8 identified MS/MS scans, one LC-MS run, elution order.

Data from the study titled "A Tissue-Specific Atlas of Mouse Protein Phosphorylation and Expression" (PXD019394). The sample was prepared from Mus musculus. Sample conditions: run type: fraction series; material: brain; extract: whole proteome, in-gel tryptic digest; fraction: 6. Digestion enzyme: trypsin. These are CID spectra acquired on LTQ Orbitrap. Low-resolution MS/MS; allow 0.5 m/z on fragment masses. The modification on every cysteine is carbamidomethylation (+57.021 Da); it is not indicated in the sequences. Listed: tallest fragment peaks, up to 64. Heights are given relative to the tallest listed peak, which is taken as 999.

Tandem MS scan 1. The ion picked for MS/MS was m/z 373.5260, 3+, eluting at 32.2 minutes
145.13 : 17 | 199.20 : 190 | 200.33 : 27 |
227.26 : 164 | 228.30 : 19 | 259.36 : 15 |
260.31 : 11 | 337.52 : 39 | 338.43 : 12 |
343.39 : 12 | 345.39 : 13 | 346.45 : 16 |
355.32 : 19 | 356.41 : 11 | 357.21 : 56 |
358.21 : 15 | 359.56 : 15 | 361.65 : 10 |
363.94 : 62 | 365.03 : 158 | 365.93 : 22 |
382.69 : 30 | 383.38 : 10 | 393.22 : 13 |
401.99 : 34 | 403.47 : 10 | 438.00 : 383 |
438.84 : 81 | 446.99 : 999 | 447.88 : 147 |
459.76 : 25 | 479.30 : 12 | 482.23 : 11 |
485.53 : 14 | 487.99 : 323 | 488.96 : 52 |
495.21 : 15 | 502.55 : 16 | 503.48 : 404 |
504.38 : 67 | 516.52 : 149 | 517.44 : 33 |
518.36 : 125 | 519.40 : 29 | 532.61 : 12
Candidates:
  AEISSIQENK | very likely
Error: -4.8 ppm | Bonds covered: 4 of 9 | Protein: Ankycorbin (Rai14, Q9EP71)
Matched peaks:
145.13 : 17 = ? | 199.20 : 190 = ? | 200.33 : 27 = ? |
227.26 : 164 = ? | 228.30 : 19 = ? | 259.36 : 15 = ? |
260.31 : 11 = ? | 337.52 : 39 = ? | 338.43 : 12 = ? |
343.39 : 12 = ? | 345.39 : 13 = ? | 346.45 : 16 = ? |
355.32 : 19 = ? | 356.41 : 11 = ? | 357.21 : 56 = ? |
358.21 : 15 = ? | 359.56 : 15 = ? | 361.65 : 10 = ? |
363.94 : 62 = ? | 365.03 : 158 = b(7)²⁺ | 365.93 : 22 = ? |
382.69 : 30 = ? | 383.38 : 10 = ? | 393.22 : 13 = ? |
401.99 : 34 = ? | 403.47 : 10 = ? | 438.00 : 383 = ? |
438.84 : 81 = ? | 446.99 : 999 = ? | 447.88 : 147 = ? |
459.76 : 25 = y(8)²⁺ | 479.30 : 12 = ? | 482.23 : 11 = ? |
485.53 : 14 = ? | 487.99 : 323 = b(5) | 488.96 : 52 = b(5) isotope |
495.21 : 15 = ? | 502.55 : 16 = ? | 503.48 : 404 = ? |
504.38 : 67 = ? | 516.52 : 149 = ? | 517.44 : 33 = ? |
518.36 : 125 = y(4) | 519.40 : 29 = y(4) isotope | 532.61 : 12 = ?

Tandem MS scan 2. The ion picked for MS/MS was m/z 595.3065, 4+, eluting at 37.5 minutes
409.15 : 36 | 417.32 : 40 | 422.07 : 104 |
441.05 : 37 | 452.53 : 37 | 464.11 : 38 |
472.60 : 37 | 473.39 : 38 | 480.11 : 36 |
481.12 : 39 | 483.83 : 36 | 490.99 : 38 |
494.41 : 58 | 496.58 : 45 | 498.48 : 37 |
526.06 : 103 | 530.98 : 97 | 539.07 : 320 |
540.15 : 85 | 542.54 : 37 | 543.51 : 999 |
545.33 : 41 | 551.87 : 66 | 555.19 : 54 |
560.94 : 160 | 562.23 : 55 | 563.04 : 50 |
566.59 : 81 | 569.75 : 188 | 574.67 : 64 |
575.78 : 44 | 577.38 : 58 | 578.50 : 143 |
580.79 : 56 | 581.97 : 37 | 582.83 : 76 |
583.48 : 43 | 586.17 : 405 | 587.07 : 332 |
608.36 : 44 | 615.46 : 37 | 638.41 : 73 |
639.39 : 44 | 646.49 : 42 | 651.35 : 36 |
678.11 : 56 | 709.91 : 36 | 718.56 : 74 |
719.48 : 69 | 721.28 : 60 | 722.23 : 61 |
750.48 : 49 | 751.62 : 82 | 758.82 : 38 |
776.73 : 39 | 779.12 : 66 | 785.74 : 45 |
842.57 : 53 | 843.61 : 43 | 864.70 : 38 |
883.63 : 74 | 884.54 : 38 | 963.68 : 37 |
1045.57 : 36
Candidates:
  LPSPTAAPQQSASQATPVTQGQGR | very likely
Error: -0.7 ppm | Bonds covered: 4 of 23 | Protein: Synapsin-1 (Syn1, O88935)
Matched peaks:
409.15 : 36 = ? | 417.32 : 40 = y(4) | 422.07 : 104 = y(8)²⁺ |
441.05 : 37 = ? | 452.53 : 37 = ? | 464.11 : 38 = ? |
472.60 : 37 = ? | 473.39 : 38 = ? | 480.11 : 36 = ? |
481.12 : 39 = ? | 483.83 : 36 = ? | 490.99 : 38 = ? |
494.41 : 58 = ? | 496.58 : 45 = ? | 498.48 : 37 = ? |
526.06 : 103 = ? | 530.98 : 97 = ? | 539.07 : 320 = ? |
540.15 : 85 = ? | 542.54 : 37 = ? | 543.51 : 999 = ? |
545.33 : 41 = y(5) | 551.87 : 66 = ? | 555.19 : 54 = ? |
560.94 : 160 = ? | 562.23 : 55 = ? | 563.04 : 50 = ? |
566.59 : 81 = b(12)-H2O²⁺ | 569.75 : 188 = ? | 574.67 : 64 = ? |
575.78 : 44 = ? | 577.38 : 58 = ? | 578.50 : 143 = ? |
580.79 : 56 = ? | 581.97 : 37 = ? | 582.83 : 76 = ? |
583.48 : 43 = ? | 586.17 : 405 = ? | 587.07 : 332 = ? |
608.36 : 44 = ? | 615.46 : 37 = ? | 638.41 : 73 = b(7) |
639.39 : 44 = ? | 646.49 : 42 = ? | 651.35 : 36 = ? |
678.11 : 56 = ? | 709.91 : 36 = ? | 718.56 : 74 = ? |
719.48 : 69 = ? | 721.28 : 60 = ? | 722.23 : 61 = ? |
750.48 : 49 = ? | 751.62 : 82 = ? | 758.82 : 38 = ? |
776.73 : 39 = ? | 779.12 : 66 = ? | 785.74 : 45 = ? |
842.57 : 53 = y(8) | 843.61 : 43 = ? | 864.70 : 38 = ? |
883.63 : 74 = ? | 884.54 : 38 = ? | 963.68 : 37 = ? |
1045.57 : 36 = ?

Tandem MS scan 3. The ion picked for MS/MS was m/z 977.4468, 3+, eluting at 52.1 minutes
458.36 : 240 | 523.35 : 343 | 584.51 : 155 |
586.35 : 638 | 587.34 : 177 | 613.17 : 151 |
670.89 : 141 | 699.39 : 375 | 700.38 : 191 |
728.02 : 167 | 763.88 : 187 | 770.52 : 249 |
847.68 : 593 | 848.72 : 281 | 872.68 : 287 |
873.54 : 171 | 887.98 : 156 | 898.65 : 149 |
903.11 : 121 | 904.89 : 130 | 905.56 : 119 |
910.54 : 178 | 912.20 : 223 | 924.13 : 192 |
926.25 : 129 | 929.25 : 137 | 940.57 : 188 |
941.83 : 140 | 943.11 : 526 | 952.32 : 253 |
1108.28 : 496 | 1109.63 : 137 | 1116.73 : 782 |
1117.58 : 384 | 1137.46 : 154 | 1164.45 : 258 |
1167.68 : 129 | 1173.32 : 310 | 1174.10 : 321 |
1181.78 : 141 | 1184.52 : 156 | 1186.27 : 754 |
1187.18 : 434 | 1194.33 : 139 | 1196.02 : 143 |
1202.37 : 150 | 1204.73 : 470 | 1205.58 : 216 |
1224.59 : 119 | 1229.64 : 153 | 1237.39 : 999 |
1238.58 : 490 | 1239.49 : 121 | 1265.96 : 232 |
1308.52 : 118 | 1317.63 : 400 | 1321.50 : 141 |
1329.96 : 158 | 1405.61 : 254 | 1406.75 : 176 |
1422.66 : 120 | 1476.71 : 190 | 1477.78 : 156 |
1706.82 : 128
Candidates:
  ALLGPAPEDEDEPAADDGPGDQALGAGEPR | very likely
Error: -0.9 ppm | Bonds covered: 14 of 29 | Protein: KIF-binding protein (Kifbp, Q6ZPU9)
Matched peaks:
458.36 : 240 = y(4) | 523.35 : 343 = b(6) | 584.51 : 155 = y(12)²⁺ |
586.35 : 638 = y(6) | 587.34 : 177 = y(6) isotope | 613.17 : 151 = ? |
670.89 : 141 = ? | 699.39 : 375 = y(7) | 700.38 : 191 = y(7) isotope |
728.02 : 167 = y(15)²⁺ | 763.88 : 187 = ? | 770.52 : 249 = y(8) |
847.68 : 593 = y(18)²⁺ | 848.72 : 281 = ? | 872.68 : 287 = ? |
873.54 : 171 = ? | 887.98 : 156 = ? | 898.65 : 149 = y(9) |
903.11 : 121 = y(19)-H2O²⁺ | 904.89 : 130 = ? | 905.56 : 119 = ? |
910.54 : 178 = ? | 912.20 : 223 = y(19)²⁺ | 924.13 : 192 = ? |
926.25 : 129 = ? | 929.25 : 137 = ? | 940.57 : 188 = ? |
941.83 : 140 = ? | 943.11 : 526 = ? | 952.32 : 253 = ? |
1108.28 : 496 = ? | 1109.63 : 137 = ? | 1116.73 : 782 = b(23)²⁺ |
1117.58 : 384 = ? | 1137.46 : 154 = ? | 1164.45 : 258 = ? |
1167.68 : 129 = y(12) | 1173.32 : 310 = b(24)²⁺ | 1174.10 : 321 = ? |
1181.78 : 141 = ? | 1184.52 : 156 = ? | 1186.27 : 754 = ? |
1187.18 : 434 = ? | 1194.33 : 139 = ? | 1196.02 : 143 = ? |
1202.37 : 150 = ? | 1204.73 : 470 = y(24)²⁺ | 1205.58 : 216 = ? |
1224.59 : 119 = y(13) | 1229.64 : 153 = ? | 1237.39 : 999 = b(26)²⁺ or b(12) |
1238.58 : 490 = ? | 1239.49 : 121 = ? | 1265.96 : 232 = b(27)²⁺ |
1308.52 : 118 = ? | 1317.63 : 400 = ? | 1321.50 : 141 = ? |
1329.96 : 158 = b(28)²⁺ | 1405.61 : 254 = b(14) | 1406.75 : 176 = b(14) isotope |
1422.66 : 120 = ? | 1476.71 : 190 = b(15) | 1477.78 : 156 = b(15) isotope |
1706.82 : 128 = b(17)

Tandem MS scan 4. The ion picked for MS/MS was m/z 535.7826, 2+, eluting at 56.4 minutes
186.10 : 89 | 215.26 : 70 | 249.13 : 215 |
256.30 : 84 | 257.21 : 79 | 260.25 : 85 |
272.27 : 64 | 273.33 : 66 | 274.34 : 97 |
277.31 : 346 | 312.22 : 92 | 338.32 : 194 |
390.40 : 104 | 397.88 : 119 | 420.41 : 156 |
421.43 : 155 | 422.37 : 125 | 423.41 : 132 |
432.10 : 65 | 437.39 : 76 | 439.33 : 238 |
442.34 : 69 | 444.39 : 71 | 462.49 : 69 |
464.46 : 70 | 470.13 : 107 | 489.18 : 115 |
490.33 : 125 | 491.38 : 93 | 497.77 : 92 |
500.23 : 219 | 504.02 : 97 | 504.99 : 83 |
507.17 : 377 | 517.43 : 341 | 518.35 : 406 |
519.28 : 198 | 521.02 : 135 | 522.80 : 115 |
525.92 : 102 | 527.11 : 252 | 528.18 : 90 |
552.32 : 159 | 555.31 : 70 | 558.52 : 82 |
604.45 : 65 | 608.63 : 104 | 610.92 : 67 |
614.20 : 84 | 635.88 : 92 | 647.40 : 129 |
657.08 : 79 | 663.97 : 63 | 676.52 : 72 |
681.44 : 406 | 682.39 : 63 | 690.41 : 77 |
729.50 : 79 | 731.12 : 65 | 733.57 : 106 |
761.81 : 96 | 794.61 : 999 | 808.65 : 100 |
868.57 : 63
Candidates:
  FELELTYR | very likely
Error: +5.8 ppm | Bonds covered: 6 of 7 | Protein: Aminopeptidase B (Rnpep, Q8VCT3)
Matched peaks:
186.10 : 89 = ? | 215.26 : 70 = ? | 249.13 : 215 = a(2) |
256.30 : 84 = ? | 257.21 : 79 = ? | 260.25 : 85 = ? |
272.27 : 64 = ? | 273.33 : 66 = ? | 274.34 : 97 = ? |
277.31 : 346 = b(2) | 312.22 : 92 = ? | 338.32 : 194 = y(2) |
390.40 : 104 = b(3) | 397.88 : 119 = y(6)²⁺ | 420.41 : 156 = ? |
421.43 : 155 = ? | 422.37 : 125 = ? | 423.41 : 132 = ? |
432.10 : 65 = ? | 437.39 : 76 = ? | 439.33 : 238 = y(3) |
442.34 : 69 = ? | 444.39 : 71 = ? | 462.49 : 69 = y(7)²⁺ |
464.46 : 70 = ? | 470.13 : 107 = ? | 489.18 : 115 = ? |
490.33 : 125 = ? | 491.38 : 93 = ? | 497.77 : 92 = ? |
500.23 : 219 = ? | 504.02 : 97 = ? | 504.99 : 83 = ? |
507.17 : 377 = ? | 517.43 : 341 = ? | 518.35 : 406 = ? |
519.28 : 198 = ? | 521.02 : 135 = ? | 522.80 : 115 = ? |
525.92 : 102 = ? | 527.11 : 252 = precursor-H2O²⁺ | 528.18 : 90 = ? |
552.32 : 159 = y(4) | 555.31 : 70 = ? | 558.52 : 82 = ? |
604.45 : 65 = a(5) | 608.63 : 104 = ? | 610.92 : 67 = ? |
614.20 : 84 = ? | 635.88 : 92 = ? | 647.40 : 129 = ? |
657.08 : 79 = ? | 663.97 : 63 = ? | 676.52 : 72 = ? |
681.44 : 406 = y(5) | 682.39 : 63 = y(5) isotope | 690.41 : 77 = ? |
729.50 : 79 = ? | 731.12 : 65 = ? | 733.57 : 106 = b(6) |
761.81 : 96 = ? | 794.61 : 999 = y(6) | 808.65 : 100 = ? |
868.57 : 63 = a(7)

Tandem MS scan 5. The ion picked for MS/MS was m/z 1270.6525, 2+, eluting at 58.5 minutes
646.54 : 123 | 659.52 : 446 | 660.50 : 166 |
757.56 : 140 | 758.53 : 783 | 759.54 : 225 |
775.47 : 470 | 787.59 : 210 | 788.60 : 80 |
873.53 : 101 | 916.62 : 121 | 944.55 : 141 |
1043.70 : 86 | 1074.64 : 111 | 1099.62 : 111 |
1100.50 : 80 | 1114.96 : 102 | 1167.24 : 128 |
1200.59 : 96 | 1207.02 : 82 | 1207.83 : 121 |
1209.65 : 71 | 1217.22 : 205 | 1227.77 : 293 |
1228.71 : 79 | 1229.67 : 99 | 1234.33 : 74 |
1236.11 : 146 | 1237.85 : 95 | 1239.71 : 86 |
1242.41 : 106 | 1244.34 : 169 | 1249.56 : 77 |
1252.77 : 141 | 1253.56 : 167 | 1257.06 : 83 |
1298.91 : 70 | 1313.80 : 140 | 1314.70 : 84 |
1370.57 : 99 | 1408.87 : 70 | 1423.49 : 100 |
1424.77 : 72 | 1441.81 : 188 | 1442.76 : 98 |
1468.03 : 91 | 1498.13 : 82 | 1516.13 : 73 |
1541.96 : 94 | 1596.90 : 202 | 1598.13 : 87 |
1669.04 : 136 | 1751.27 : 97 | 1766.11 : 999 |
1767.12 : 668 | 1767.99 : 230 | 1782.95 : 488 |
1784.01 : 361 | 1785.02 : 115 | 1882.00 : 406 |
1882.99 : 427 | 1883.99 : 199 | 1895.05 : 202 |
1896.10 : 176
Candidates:
  FTFHLEPQVQAAQVADVPATSQR | near certain
Error: +3.3 ppm | Bonds covered: 11 of 22 | Protein: Coiled-coil domain-containing protein 22 (Ccdc22, Q9JIG7)
Matched peaks:
646.54 : 123 = b(5) | 659.52 : 446 = y(6) | 660.50 : 166 = y(6) isotope |
757.56 : 140 = b(6)-H2O | 758.53 : 783 = y(7) | 759.54 : 225 = y(7) isotope |
775.47 : 470 = b(6) | 787.59 : 210 = ? | 788.60 : 80 = ? |
873.53 : 101 = y(8) | 916.62 : 121 = ? | 944.55 : 141 = y(9) |
1043.70 : 86 = y(10) | 1074.64 : 111 = ? | 1099.62 : 111 = b(9) |
1100.50 : 80 = b(9) isotope | 1114.96 : 102 = ? | 1167.24 : 128 = ? |
1200.59 : 96 = ? | 1207.02 : 82 = ? | 1207.83 : 121 = ? |
1209.65 : 71 = b(10)-H2O | 1217.22 : 205 = ? | 1227.77 : 293 = b(10) |
1228.71 : 79 = b(10) isotope | 1229.67 : 99 = ? | 1234.33 : 74 = ? |
1236.11 : 146 = ? | 1237.85 : 95 = ? | 1239.71 : 86 = ? |
1242.41 : 106 = ? | 1244.34 : 169 = ? | 1249.56 : 77 = ? |
1252.77 : 141 = ? | 1253.56 : 167 = ? | 1257.06 : 83 = ? |
1298.91 : 70 = b(11) | 1313.80 : 140 = y(13) | 1314.70 : 84 = y(13) isotope |
1370.57 : 99 = ? | 1408.87 : 70 = ? | 1423.49 : 100 = ? |
1424.77 : 72 = y(14)-NH3 | 1441.81 : 188 = y(14) | 1442.76 : 98 = y(14) isotope |
1468.03 : 91 = ? | 1498.13 : 82 = ? | 1516.13 : 73 = ? |
1541.96 : 94 = ? | 1596.90 : 202 = b(14) | 1598.13 : 87 = ? |
1669.04 : 136 = y(16) | 1751.27 : 97 = ? | 1766.11 : 999 = y(17) |
1767.12 : 668 = y(17) isotope | 1767.99 : 230 = ? | 1782.95 : 488 = b(16) |
1784.01 : 361 = b(16) isotope | 1785.02 : 115 = ? | 1882.00 : 406 = b(17) |
1882.99 : 427 = b(17) isotope | 1883.99 : 199 = ? | 1895.05 : 202 = y(18) |
1896.10 : 176 = y(18) isotope

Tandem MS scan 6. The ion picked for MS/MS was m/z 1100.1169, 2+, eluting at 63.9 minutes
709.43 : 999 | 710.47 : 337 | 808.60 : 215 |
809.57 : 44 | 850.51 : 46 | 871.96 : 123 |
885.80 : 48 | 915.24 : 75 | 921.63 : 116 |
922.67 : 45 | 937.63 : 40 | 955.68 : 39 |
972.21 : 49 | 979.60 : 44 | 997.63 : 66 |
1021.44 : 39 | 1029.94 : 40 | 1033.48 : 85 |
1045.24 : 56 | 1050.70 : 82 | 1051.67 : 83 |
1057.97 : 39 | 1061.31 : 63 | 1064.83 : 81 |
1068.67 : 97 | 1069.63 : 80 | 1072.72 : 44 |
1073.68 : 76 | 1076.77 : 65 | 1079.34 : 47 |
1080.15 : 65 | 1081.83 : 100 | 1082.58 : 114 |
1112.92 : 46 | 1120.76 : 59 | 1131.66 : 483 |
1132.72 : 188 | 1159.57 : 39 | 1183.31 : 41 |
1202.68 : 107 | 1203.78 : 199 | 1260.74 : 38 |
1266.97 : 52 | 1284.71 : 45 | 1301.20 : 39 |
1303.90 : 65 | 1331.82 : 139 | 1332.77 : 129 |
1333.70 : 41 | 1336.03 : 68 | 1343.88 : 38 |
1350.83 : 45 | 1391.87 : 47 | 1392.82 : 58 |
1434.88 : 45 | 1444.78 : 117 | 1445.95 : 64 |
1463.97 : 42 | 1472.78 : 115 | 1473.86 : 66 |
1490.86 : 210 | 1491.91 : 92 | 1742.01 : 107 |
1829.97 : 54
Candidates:
  GTVISPAELEAPILVPHTAQR | very likely
Error: +6.1 ppm | Bonds covered: 9 of 20 | Protein: Vacuolar protein sorting-associated protein 52 homolog (Vps52, Q8C754)
Matched peaks:
709.43 : 999 = y(6) | 710.47 : 337 = y(6) isotope | 808.60 : 215 = y(7) |
809.57 : 44 = y(7) isotope | 850.51 : 46 = b(9)-H2O | 871.96 : 123 = y(16)²⁺ |
885.80 : 48 = ? | 915.24 : 75 = y(17)²⁺ | 921.63 : 116 = y(8) |
922.67 : 45 = y(8) isotope | 937.63 : 40 = ? | 955.68 : 39 = ? |
972.21 : 49 = ? | 979.60 : 44 = b(10)-H2O | 997.63 : 66 = b(10) |
1021.44 : 39 = ? | 1029.94 : 40 = ? | 1033.48 : 85 = ? |
1045.24 : 56 = ? | 1050.70 : 82 = b(11)-H2O | 1051.67 : 83 = ? |
1057.97 : 39 = ? | 1061.31 : 63 = ? | 1064.83 : 81 = ? |
1068.67 : 97 = b(11) | 1069.63 : 80 = b(11) isotope | 1072.72 : 44 = ? |
1073.68 : 76 = ? | 1076.77 : 65 = ? | 1079.34 : 47 = ? |
1080.15 : 65 = ? | 1081.83 : 100 = ? | 1082.58 : 114 = ? |
1112.92 : 46 = ? | 1120.76 : 59 = ? | 1131.66 : 483 = y(10) |
1132.72 : 188 = y(10) isotope | 1159.57 : 39 = ? | 1183.31 : 41 = ? |
1202.68 : 107 = y(11) | 1203.78 : 199 = ? | 1260.74 : 38 = b(13)-H2O |
1266.97 : 52 = ? | 1284.71 : 45 = ? | 1301.20 : 39 = ? |
1303.90 : 65 = ? | 1331.82 : 139 = y(12) | 1332.77 : 129 = y(12) isotope |
1333.70 : 41 = ? | 1336.03 : 68 = ? | 1343.88 : 38 = ? |
1350.83 : 45 = ? | 1391.87 : 47 = b(14) | 1392.82 : 58 = ? |
1434.88 : 45 = ? | 1444.78 : 117 = y(13) | 1445.95 : 64 = y(13) isotope |
1463.97 : 42 = ? | 1472.78 : 115 = ? | 1473.86 : 66 = ? |
1490.86 : 210 = b(15) | 1491.91 : 92 = b(15) isotope | 1742.01 : 107 = y(16) |
1829.97 : 54 = ?

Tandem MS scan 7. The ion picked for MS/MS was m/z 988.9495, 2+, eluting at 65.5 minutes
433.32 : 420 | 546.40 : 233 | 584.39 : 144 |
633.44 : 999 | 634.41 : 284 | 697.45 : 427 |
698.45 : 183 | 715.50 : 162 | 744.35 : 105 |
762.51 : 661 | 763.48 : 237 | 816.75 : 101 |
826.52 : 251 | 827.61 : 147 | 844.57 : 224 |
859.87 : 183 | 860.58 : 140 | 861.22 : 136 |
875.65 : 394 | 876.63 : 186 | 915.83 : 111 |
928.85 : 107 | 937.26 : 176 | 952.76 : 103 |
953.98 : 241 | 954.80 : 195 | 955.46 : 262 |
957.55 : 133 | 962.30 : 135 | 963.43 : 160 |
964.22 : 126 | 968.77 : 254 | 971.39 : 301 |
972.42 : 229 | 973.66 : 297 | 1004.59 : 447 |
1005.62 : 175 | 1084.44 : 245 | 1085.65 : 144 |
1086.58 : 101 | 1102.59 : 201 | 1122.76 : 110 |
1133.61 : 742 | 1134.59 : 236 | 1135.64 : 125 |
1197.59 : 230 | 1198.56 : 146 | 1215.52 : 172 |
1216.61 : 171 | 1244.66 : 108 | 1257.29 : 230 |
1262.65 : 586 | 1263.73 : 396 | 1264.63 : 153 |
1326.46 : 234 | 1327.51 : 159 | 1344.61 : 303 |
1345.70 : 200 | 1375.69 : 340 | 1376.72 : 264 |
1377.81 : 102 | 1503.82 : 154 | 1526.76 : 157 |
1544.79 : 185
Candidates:
  EESQQLEEELESLEER | near certain
Error: -0.7 ppm | Bonds covered: 11 of 15 | Protein: Phosphatidylinositol-3-phosphate phosphatase MTMR7 (Mtmr7, Q9Z2C9)
Matched peaks:
433.32 : 420 = y(3) | 546.40 : 233 = y(4) | 584.39 : 144 = b(5)-H2O |
633.44 : 999 = y(5) | 634.41 : 284 = y(5) isotope | 697.45 : 427 = b(6)-H2O |
698.45 : 183 = ? | 715.50 : 162 = b(6) | 744.35 : 105 = ? |
762.51 : 661 = y(6) | 763.48 : 237 = y(6) isotope | 816.75 : 101 = y(13)²⁺ |
826.52 : 251 = b(7)-H2O | 827.61 : 147 = b(7)-H2O isotope | 844.57 : 224 = b(7) |
859.87 : 183 = ? | 860.58 : 140 = ? | 861.22 : 136 = ? |
875.65 : 394 = y(7) | 876.63 : 186 = y(7) isotope | 915.83 : 111 = ? |
928.85 : 107 = ? | 937.26 : 176 = ? | 952.76 : 103 = ? |
953.98 : 241 = ? | 954.80 : 195 = ? | 955.46 : 262 = b(8)-H2O |
957.55 : 133 = ? | 962.30 : 135 = ? | 963.43 : 160 = ? |
964.22 : 126 = ? | 968.77 : 254 = ? | 971.39 : 301 = ? |
972.42 : 229 = ? | 973.66 : 297 = b(8) | 1004.59 : 447 = y(8) |
1005.62 : 175 = y(8) isotope | 1084.44 : 245 = ? | 1085.65 : 144 = ? |
1086.58 : 101 = ? | 1102.59 : 201 = b(9) | 1122.76 : 110 = ? |
1133.61 : 742 = y(9) | 1134.59 : 236 = y(9) isotope | 1135.64 : 125 = ? |
1197.59 : 230 = b(10)-H2O | 1198.56 : 146 = b(10)-H2O isotope | 1215.52 : 172 = b(10) |
1216.61 : 171 = ? | 1244.66 : 108 = y(10)-H2O | 1257.29 : 230 = ? |
1262.65 : 586 = y(10) | 1263.73 : 396 = y(10) isotope | 1264.63 : 153 = ? |
1326.46 : 234 = ? | 1327.51 : 159 = ? | 1344.61 : 303 = b(11) |
1345.70 : 200 = b(11) isotope | 1375.69 : 340 = y(11) | 1376.72 : 264 = y(11) isotope |
1377.81 : 102 = ? | 1503.82 : 154 = y(12) | 1526.76 : 157 = b(13)-H2O |
1544.79 : 185 = b(13)

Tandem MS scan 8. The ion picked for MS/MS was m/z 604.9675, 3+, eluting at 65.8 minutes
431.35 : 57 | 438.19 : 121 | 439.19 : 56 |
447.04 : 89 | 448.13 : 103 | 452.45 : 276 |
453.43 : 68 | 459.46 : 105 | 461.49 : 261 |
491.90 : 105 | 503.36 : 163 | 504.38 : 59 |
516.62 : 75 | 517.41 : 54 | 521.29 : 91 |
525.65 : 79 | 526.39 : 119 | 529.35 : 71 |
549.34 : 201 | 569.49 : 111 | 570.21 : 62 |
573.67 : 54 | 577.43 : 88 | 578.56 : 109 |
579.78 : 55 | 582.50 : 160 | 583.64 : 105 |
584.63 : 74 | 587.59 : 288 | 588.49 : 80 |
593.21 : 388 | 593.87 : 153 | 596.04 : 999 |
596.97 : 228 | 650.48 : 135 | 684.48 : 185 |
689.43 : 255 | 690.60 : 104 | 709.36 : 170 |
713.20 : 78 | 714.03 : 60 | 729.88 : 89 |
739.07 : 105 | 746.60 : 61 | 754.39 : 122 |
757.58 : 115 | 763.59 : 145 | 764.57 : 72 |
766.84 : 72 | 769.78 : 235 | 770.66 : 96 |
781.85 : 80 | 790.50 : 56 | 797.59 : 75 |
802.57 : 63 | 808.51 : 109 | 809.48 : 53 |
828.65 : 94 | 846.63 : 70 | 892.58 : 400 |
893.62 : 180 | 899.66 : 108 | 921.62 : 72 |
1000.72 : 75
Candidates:
  QCIGTM(+15.99)TIEIDFLQK | very likely
Error: +0.5 ppm | Bonds covered: 5 of 14 | Protein: Vesicle-fusing ATPase (Nsf, P46460)
Matched peaks:
431.35 : 57 = ? | 438.19 : 121 = ? | 439.19 : 56 = ? |
447.04 : 89 = y(7)²⁺ | 448.13 : 103 = ? | 452.45 : 276 = ? |
453.43 : 68 = ? | 459.46 : 105 = b(4) | 461.49 : 261 = b(8)²⁺ |
491.90 : 105 = ? | 503.36 : 163 = y(8)²⁺ | 504.38 : 59 = ? |
516.62 : 75 = ? | 517.41 : 54 = ? | 521.29 : 91 = ? |
525.65 : 79 = ? | 526.39 : 119 = ? | 529.35 : 71 = ? |
549.34 : 201 = ? | 569.49 : 111 = ? | 570.21 : 62 = ? |
573.67 : 54 = ? | 577.43 : 88 = ? | 578.56 : 109 = ? |
579.78 : 55 = ? | 582.50 : 160 = b(10)²⁺ | 583.64 : 105 = ? |
584.63 : 74 = ? | 587.59 : 288 = ? | 588.49 : 80 = ? |
593.21 : 388 = ? | 593.87 : 153 = ? | 596.04 : 999 = ? |
596.97 : 228 = ? | 650.48 : 135 = y(5) | 684.48 : 185 = ? |
689.43 : 255 = b(6)-H2O | 690.60 : 104 = b(6)-H2O isotope | 709.36 : 170 = ? |
713.20 : 78 = ? | 714.03 : 60 = ? | 729.88 : 89 = ? |
739.07 : 105 = ? | 746.60 : 61 = y(6)-NH3 | 754.39 : 122 = ? |
757.58 : 115 = ? | 763.59 : 145 = y(6) | 764.57 : 72 = y(6) isotope |
766.84 : 72 = ? | 769.78 : 235 = ? | 770.66 : 96 = ? |
781.85 : 80 = ? | 790.50 : 56 = ? | 797.59 : 75 = ? |
802.57 : 63 = ? | 808.51 : 109 = b(7) | 809.48 : 53 = b(7) isotope |
828.65 : 94 = ? | 846.63 : 70 = ? | 892.58 : 400 = y(7) |
893.62 : 180 = y(7) isotope | 899.66 : 108 = ? | 921.62 : 72 = b(8) |
1000.72 : 75 = ?